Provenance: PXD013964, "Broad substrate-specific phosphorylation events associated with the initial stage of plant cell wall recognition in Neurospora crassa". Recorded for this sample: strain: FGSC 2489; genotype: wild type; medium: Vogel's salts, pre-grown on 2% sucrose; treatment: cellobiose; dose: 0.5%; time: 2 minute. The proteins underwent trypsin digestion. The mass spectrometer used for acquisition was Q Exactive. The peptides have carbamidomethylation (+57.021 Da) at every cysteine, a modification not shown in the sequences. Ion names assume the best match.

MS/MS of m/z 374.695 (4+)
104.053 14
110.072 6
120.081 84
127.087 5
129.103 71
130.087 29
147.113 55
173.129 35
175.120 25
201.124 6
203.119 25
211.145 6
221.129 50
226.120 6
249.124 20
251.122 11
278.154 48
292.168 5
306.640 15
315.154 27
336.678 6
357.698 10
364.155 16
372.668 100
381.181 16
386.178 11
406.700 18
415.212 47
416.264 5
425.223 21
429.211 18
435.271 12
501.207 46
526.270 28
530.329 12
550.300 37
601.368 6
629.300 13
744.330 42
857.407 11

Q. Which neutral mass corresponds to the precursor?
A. The value is 1494.751 Da, the product of (m/z − 1.00728) and 4.

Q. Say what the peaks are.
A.
- 104.053: immonium M
- 120.081: immonium F
- 129.103: y1-18
- 130.087: y1-17
- 147.113: y1
- 226.120: b2-18
- 249.124: b4-18(2+)
- 278.154: y2
- 306.640: b5-17(2+)
- 315.154: b5(2+)
- 364.155: b6-17(2+)
- 372.668: b6(2+)
- 386.178: DRN internal
- 425.223: y3
- 429.211: b7(2+)
- 501.207: DRND internal
- 526.270: y4
- 629.300: b5
- 744.330: b6
- 857.407: b7

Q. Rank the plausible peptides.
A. DKDRNDIITFMK
Match probability: 0.99